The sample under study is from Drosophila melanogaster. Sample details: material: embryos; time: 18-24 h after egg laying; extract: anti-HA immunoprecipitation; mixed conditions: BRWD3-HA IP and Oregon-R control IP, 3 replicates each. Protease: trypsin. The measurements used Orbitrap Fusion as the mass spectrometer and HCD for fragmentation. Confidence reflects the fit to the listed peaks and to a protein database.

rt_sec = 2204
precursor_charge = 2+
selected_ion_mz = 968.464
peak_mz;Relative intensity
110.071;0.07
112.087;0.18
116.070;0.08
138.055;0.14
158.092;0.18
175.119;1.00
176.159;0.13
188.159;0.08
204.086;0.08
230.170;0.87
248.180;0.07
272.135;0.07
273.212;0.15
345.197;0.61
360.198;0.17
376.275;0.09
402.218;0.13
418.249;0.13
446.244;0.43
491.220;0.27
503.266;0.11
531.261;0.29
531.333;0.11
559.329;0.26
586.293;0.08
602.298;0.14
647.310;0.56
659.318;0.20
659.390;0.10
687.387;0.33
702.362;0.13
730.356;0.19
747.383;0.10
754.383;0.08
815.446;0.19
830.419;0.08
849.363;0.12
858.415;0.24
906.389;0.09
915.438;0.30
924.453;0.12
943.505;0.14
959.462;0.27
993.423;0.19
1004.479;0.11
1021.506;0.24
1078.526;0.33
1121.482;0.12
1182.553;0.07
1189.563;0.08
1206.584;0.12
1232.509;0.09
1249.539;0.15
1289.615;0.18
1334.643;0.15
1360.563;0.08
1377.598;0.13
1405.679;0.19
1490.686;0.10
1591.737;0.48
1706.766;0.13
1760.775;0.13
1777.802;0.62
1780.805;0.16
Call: (+229.16)-DTLQQQSGSDASEANR
Conf.: very strong, 99%
Modified residues: a TMT 6/10/11-plex tag on the N-terminus; Molecular formula: C73[13C]4H127N24[15N]O33; Bonds covered: 11 of 15; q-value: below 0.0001; Stretches of unproven order: S9-D10, A11-E13, A14-N15
What each peak is: immonium R-NH3 112.087; y(1)-NH3+ 158.092; y(1)+ 175.119; tag ion 230.170; y(2)-NH3+ 272.135; b(1)+ 345.197; y(3)+ 360.198; a(2)+ 418.249; b(2)+ 446.244; a(3)+ 531.333; b(3)+ 559.329; y(6)+ 647.310; a(4)+ 659.390; b(4)+ 687.387; b(5)+ 815.446; y(8)+ 849.363; y(9)+ 906.389; b(6)+ 943.505; prec-H2O++ 959.462; y(10)+ 993.423; y(11)+ 1121.482; y(12)-NH3+ 1232.509; y(12)+ 1249.539; b(10)+ 1289.615; y(13)-NH3+ 1360.563; y(13)+ 1377.598; y(14)+ 1490.686; y(15)+ 1591.737